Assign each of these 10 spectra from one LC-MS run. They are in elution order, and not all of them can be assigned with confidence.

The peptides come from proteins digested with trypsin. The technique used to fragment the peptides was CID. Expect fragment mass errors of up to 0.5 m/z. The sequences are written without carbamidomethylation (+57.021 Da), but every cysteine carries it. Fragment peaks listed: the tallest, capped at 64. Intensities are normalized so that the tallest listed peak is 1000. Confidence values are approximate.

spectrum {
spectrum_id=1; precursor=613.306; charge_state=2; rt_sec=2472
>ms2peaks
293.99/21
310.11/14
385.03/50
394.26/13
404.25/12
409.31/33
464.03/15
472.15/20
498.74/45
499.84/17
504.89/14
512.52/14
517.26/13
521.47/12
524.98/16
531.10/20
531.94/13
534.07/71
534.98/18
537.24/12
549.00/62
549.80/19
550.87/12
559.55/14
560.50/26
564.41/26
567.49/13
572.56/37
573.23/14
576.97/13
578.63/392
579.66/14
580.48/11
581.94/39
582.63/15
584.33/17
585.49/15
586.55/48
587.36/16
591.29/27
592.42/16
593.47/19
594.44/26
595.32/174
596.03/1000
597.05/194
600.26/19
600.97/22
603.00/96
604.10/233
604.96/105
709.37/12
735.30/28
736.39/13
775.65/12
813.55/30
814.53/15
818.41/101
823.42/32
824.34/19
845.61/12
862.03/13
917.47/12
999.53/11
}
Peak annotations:
m/z 823.42: y7
m/z 818.41: b8
m/z 591.29: y5-NH3
m/z 385.03: b4-H2O
m/z 604.10: parent-H2O++
m/z 824.34: y7 iso1
ID: SDTVNTSLFNK - 60% or something else - 40%

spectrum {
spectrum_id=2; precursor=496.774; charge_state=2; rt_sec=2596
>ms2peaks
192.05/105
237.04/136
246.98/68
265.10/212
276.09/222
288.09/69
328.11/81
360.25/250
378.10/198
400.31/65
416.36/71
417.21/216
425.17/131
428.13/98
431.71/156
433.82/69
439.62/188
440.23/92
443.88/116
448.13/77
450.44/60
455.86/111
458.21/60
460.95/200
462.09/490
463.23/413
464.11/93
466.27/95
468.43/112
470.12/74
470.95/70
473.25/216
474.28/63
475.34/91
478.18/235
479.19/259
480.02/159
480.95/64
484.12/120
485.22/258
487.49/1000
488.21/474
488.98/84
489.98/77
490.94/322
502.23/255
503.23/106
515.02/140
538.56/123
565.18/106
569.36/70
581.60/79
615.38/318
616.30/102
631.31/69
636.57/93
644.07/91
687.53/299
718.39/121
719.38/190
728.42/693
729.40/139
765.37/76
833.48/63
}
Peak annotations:
m/z 276.09: y2 +TR
m/z 502.23: y4 +PE
m/z 615.38: y5 +L
m/z 728.42: y6 +L
m/z 265.10: b2 +YT
m/z 378.10: b3 +L
m/z 485.22: y4-NH3
m/z 246.98: b2-H2O
m/z 360.25: b3-H2O
m/z 473.25: b4-H2O
m/z 237.04: a2
m/z 487.49: parent-H2O++
m/z 474.28: b4-H2O iso1
m/z 503.23: y4 iso1
m/z 616.30: y5 iso1
m/z 729.40: y6 iso1
ID: YTLLPETR - 65% or something else - 35%

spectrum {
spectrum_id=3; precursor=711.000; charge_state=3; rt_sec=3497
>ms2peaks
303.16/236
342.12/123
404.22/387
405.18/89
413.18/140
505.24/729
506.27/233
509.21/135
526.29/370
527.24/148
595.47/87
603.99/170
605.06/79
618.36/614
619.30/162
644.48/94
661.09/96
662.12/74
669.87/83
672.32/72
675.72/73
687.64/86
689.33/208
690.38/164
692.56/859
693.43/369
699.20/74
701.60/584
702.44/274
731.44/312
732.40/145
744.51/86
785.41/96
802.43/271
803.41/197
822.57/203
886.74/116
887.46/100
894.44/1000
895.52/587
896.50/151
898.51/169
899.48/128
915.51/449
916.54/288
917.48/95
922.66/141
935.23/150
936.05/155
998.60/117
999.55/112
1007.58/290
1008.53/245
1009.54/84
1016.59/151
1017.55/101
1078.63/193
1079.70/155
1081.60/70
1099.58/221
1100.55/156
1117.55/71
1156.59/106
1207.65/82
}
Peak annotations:
m/z 644.48: y6
m/z 404.22: y11+++
m/z 669.87: y12++ +E
m/z 822.57: y15++ +FTG
m/z 922.66: y17++ +AE
m/z 687.64: b13++
m/z 744.51: b14++ +I
m/z 886.74: y8 or y16++
ID: DGDAEFTGEHDAEIAEVVVK - 30% or something else - 70%

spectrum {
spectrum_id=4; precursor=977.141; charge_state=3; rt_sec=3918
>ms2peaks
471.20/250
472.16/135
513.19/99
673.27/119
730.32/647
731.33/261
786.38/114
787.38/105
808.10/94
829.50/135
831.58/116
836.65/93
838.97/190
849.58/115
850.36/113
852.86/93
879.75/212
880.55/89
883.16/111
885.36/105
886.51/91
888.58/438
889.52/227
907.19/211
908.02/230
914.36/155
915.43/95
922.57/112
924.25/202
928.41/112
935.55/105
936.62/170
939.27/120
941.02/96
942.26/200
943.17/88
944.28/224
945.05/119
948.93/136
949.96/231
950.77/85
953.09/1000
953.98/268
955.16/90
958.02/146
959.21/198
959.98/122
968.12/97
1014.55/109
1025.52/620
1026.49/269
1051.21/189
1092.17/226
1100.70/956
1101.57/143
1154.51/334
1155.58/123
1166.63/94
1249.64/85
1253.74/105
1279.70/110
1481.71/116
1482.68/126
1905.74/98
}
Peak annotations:
m/z 730.32: y6
m/z 928.41: y8 +VV
m/z 1025.52: y9 +P
m/z 1154.51: y10 +E
m/z 1253.74: y11 +V
m/z 838.97: b14++
m/z 888.58: b15++ +V
m/z 953.09: b16++ +E
m/z 1051.21: b18++ +PV
m/z 1100.70: b19++ +V
m/z 829.50: y7 or y15++
m/z 731.33: y6 iso1
m/z 1026.49: y9 iso1
m/z 1155.58: y10 iso1
ID: FNQPIFHCNNISGFVEPVVPESQNR - 90%
Calculated monoisotopic mass: 2928.3977 Da | Order not shown by the fragments: F1-F14, P20-R25

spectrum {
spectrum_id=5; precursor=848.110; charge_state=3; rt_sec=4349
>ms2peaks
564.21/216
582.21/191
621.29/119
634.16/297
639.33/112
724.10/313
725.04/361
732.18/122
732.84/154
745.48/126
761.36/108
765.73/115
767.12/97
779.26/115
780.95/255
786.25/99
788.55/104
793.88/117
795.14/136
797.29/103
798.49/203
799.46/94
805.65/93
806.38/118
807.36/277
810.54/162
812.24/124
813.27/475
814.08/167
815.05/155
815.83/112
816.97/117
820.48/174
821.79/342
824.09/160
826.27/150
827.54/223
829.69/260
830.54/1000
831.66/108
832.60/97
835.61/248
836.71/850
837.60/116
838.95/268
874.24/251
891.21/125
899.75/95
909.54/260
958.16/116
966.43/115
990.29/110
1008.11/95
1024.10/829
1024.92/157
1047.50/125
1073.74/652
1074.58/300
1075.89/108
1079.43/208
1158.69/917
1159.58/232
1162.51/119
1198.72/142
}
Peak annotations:
m/z 874.24: y8
m/z 780.95: y13++
m/z 830.54: y14++ +V
m/z 909.54: y16++ +AS
m/z 1024.10: y18++ +TQ
m/z 1073.74: y19++ +V
m/z 1158.69: y21++ +GL
m/z 1198.72: b22++
ID: LLGLVTQASVYHWSIEGDSEPIK - 90%
Calculated monoisotopic mass: 2541.3115 Da | Order not shown by the fragments: G3-L4, T6-Q7, A8-S9, Y11-I15, E16-I22

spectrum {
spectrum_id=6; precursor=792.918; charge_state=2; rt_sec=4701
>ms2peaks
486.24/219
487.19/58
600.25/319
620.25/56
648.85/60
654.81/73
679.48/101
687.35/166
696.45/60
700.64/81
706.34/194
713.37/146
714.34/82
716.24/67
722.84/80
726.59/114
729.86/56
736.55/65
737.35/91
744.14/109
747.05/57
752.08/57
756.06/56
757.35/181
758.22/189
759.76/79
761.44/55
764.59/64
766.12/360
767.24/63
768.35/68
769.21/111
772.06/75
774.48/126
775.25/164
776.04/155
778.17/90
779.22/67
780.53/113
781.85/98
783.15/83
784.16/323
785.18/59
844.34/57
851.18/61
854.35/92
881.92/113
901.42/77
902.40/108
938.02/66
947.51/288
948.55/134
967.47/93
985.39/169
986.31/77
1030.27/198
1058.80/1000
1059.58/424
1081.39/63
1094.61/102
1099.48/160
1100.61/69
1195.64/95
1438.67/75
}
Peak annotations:
m/z 486.24: y4
m/z 600.25: y5 +N
m/z 713.37: y6 +L
m/z 947.51: y8 +YA
m/z 1094.61: y9 +F
m/z 1195.64: y10 +T
m/z 654.81: y11++ +L
m/z 985.39: b8
m/z 1099.48: b9 +N
m/z 1438.67: b12 +PEL
m/z 620.25: b5-H2O
m/z 854.35: b7-H2O
m/z 967.47: b8-H2O
m/z 1081.39: b9-H2O
m/z 844.34: a7
m/z 784.16: parent-H2O++
m/z 487.19: y4 iso1
m/z 714.34: y6 iso1
m/z 948.55: y8 iso1
m/z 986.31: b8 iso1
m/z 1100.61: b9 iso1
ID: FELTFYALNPELK - 80% or FELTFFSLNPELK - 20%
More than one sequence is compatible with the scan.

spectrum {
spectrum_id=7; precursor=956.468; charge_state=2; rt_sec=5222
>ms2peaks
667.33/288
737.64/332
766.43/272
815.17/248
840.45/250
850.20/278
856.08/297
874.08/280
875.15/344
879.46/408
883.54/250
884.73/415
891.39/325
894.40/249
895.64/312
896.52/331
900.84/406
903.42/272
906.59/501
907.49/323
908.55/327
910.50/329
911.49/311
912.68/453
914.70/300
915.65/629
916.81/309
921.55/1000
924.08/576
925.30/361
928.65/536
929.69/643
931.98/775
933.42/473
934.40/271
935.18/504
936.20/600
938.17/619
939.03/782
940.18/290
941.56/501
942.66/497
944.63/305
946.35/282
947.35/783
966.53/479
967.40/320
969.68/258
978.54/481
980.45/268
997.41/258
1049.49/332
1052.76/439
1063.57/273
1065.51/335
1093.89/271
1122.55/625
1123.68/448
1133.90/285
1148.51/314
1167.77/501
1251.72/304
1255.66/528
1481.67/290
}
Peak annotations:
m/z 667.33: y5
m/z 766.43: y6 +V
m/z 879.46: y7 +L
m/z 966.53: y8 +S
m/z 1065.51: y9 +V
m/z 1122.55: y10 +G
m/z 1251.72: y11 +E
m/z 1481.67: y13 +TE
m/z 946.35: b9
m/z 947.35: parent-H2O++
m/z 967.40: y8 iso1
m/z 1123.68: y10 iso1
ID: MADITEEGVSLVEDLYK - 90%
Calculated monoisotopic mass: 1910.9183 Da | Order not shown by the fragments: M1-I4, T5-E6, E13-K17

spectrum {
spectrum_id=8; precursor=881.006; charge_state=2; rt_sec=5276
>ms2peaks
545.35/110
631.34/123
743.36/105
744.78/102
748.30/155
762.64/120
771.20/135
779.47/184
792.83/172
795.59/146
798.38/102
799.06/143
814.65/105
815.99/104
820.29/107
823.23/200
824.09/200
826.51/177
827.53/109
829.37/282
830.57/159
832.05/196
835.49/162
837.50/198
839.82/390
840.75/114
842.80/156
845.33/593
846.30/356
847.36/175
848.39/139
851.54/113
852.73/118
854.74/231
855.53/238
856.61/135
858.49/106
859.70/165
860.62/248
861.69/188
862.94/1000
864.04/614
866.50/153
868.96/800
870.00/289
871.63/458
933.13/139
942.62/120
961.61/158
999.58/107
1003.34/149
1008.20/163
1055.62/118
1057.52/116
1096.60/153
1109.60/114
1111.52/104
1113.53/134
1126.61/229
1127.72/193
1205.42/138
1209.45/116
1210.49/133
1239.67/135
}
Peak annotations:
m/z 829.37: y8
m/z 942.62: y9 +L
m/z 1055.62: y10 +L
m/z 1126.61: y11 +A
m/z 1239.67: y12 +I
m/z 845.33: y17++
m/z 1057.52: b12-NH3
m/z 871.63: parent-H2O++
m/z 1127.72: y11 iso1
ID: APNPAAIALLAALDGNLR - 50% or something else - 50%

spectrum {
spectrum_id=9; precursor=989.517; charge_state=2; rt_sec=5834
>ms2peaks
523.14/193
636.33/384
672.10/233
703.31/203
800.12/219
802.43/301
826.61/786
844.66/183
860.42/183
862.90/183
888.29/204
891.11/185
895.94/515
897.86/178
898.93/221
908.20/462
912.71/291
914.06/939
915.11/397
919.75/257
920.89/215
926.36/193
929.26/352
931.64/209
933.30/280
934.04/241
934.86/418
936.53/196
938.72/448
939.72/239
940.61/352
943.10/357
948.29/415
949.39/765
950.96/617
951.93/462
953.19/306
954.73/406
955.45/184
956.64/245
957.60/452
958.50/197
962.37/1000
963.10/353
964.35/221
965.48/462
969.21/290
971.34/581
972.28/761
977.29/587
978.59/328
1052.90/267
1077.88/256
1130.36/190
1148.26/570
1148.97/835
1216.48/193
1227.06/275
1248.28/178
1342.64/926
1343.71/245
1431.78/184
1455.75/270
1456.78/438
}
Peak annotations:
m/z 888.29: y8
m/z 1342.64: y12
m/z 672.10: y12++
m/z 1455.75: y13 +L
m/z 826.61: y15++ +PV
m/z 934.04: y18++ +SGA
m/z 523.14: b6
m/z 636.33: b7 +L
m/z 1431.78: b15
m/z 1343.71: y12 iso1
ID: (pyro)-QSGAPVLPDLEAAQAWLTK - 50% or something else - 50%

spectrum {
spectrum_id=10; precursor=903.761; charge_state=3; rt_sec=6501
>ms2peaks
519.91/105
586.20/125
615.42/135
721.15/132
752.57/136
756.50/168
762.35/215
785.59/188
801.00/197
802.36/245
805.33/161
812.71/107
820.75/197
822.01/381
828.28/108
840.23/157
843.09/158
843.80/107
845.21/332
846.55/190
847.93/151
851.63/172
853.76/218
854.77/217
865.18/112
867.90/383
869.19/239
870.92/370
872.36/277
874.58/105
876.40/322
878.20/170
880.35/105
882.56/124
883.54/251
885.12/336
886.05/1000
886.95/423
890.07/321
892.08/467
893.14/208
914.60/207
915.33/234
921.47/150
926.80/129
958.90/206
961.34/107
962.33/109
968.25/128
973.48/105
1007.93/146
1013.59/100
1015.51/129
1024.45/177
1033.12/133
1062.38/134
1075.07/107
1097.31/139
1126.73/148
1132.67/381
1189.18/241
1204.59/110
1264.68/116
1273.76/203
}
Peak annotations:
m/z 802.36: y7
m/z 968.25: y18++
m/z 1024.45: y19++ +L
m/z 1204.59: y23++
m/z 1264.68: b13
m/z 1189.18: b23++
m/z 828.28: b9-H2O
m/z 915.33: y8 or b10-H2O
m/z 1132.67: y21++ or b22++
ID: EDGSGSELASVTMSIMQALQNNLDAK - 65% or something else - 35%